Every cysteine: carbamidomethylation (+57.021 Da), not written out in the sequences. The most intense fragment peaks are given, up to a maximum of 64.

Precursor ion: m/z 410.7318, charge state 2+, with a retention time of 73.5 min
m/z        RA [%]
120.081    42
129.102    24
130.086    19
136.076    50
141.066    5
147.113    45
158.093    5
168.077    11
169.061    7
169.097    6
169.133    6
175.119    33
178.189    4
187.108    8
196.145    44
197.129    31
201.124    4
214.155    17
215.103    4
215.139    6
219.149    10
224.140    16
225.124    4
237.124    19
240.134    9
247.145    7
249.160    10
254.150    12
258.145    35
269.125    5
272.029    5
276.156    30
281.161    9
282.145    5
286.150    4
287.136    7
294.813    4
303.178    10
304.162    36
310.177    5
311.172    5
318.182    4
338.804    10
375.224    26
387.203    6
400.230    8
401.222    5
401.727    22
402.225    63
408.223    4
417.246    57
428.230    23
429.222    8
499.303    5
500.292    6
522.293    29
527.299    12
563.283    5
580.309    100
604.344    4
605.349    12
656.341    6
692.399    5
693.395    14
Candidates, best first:
#1 QGIFVEK, probability 99%
Modified residues: none | Monoisotopic mass: 819.4491 Da | Error: -0.0 ppm | Matched intensity: 34% | Bond coverage: 5 of 6 | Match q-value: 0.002 | Measured neutral mass: 819.449 Da | Residues the ladder does not order: G2-I3
Ion assignments:
  120.081 imm F
  129.102 y1-H2O
  130.086 y1-NH3
  147.113 y1
  158.093 a2
  168.077 b2-H2O
  169.061 b2-NH3
  258.145 y2-H2O
  276.156 y2
  281.161 b3-H2O
  282.145 b3-NH3
  318.182 GIF internal
  375.224 y3
  401.727 parent-H2O++
  428.230 b4-H2O
  522.293 y4
  527.299 b5-H2O
  656.341 b6-H2O
  692.399 y6

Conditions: Material from Homo sapiens was analysed. Conditions of this sample: material: hemodialysis membrane eluate; clinical group: end stage renal disease; treatment: hemodialysis; extract: chaotropic buffer elution; method: Orbitrap Fusion Lumos. Cleavage enzyme: trypsin. The spectra were recorded with HCD fragmentation.